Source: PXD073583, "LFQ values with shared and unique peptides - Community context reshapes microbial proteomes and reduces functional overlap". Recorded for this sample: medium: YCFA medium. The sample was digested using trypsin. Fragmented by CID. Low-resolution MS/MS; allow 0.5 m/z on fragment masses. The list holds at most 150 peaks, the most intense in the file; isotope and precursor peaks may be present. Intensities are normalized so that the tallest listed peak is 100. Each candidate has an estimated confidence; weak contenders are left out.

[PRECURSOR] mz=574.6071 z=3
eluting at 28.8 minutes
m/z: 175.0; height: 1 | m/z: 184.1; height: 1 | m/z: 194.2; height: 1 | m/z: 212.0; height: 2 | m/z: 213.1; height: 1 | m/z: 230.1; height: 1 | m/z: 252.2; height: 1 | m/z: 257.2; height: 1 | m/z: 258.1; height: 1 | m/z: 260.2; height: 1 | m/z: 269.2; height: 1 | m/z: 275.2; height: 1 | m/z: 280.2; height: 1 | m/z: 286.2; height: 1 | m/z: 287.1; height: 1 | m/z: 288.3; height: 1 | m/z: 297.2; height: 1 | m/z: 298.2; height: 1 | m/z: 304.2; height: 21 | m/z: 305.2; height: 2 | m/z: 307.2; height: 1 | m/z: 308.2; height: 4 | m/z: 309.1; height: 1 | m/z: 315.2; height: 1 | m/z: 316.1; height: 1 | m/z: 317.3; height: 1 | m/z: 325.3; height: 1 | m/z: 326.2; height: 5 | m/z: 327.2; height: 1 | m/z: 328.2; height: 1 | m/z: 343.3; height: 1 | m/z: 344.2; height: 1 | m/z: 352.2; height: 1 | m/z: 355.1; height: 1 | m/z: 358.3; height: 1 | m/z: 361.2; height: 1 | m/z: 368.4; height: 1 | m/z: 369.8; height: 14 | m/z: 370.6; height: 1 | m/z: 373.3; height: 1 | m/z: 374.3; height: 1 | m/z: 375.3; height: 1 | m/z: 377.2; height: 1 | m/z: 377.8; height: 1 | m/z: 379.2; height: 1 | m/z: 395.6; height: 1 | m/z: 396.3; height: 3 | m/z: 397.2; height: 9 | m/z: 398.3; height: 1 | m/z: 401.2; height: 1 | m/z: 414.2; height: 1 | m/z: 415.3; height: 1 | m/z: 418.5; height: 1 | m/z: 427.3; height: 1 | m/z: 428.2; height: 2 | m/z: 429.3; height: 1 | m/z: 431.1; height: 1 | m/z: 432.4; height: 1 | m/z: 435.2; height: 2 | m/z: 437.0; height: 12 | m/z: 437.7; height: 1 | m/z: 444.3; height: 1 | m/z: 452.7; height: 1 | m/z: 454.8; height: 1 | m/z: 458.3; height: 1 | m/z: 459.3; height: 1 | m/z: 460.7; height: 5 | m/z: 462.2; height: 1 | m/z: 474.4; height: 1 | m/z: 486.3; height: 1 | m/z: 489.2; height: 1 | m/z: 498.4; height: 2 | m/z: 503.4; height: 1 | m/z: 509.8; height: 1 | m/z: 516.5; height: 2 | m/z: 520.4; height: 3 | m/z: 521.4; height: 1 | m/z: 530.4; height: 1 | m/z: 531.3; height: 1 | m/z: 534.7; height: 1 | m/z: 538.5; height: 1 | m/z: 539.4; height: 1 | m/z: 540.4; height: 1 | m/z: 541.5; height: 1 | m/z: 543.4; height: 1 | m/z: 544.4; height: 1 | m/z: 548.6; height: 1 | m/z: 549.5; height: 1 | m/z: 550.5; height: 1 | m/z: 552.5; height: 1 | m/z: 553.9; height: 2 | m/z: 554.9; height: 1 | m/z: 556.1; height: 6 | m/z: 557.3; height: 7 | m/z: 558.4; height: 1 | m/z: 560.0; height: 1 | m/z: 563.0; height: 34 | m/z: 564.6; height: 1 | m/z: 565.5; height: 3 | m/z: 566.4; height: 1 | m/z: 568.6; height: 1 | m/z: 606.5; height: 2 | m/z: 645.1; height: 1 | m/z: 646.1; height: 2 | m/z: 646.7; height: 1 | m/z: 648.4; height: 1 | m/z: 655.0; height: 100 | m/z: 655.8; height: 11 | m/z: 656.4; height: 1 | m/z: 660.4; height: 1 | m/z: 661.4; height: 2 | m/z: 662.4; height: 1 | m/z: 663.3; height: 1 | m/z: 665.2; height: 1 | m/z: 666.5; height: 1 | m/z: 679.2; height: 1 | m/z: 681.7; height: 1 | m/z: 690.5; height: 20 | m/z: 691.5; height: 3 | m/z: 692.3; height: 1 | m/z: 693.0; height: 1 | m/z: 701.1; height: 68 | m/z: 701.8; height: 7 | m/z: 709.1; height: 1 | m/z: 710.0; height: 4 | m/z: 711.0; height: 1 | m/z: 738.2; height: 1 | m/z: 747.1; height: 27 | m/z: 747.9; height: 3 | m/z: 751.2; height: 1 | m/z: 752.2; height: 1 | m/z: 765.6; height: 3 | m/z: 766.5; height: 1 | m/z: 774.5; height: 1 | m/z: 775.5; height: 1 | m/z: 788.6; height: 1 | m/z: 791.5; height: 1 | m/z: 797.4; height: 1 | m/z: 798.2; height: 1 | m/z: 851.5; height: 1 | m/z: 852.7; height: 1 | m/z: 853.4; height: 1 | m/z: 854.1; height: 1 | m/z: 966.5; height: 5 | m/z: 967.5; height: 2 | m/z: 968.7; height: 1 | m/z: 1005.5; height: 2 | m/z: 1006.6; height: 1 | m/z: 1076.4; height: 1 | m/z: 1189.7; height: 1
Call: QTIAPTAGEDYRDER
Chance of being right: 99%
Mods: none
Calculated mass: 1720.8016 Da
Share of listed intensity explained: 68%
Backbone bonds with an ion: 7 of 14
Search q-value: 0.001
Organism: Butyrivibrio fibrisolvens
Measured neutral mass: 1720.799 Da
Peaks accounted for:
304.2: y2
326.2: b3-NH3
369.8: y5^2
396.3: b4-H2O
397.2: b4-NH3
398.3: b4-NH3 iso1
437.0: y11^3
460.7: y12^3
520.4: y8^2
556.1: y9^2
557.3: y4-H2O
558.4: y4-H2O iso1
565.5: b11-H2O^2
655.0: y11^2
690.5: y12^2
701.1: b13-H2O^2
710.0: b13^2
747.1: y13^2
765.6: b14-H2O^2
966.5: b10-H2O
967.5: b10-H2O iso1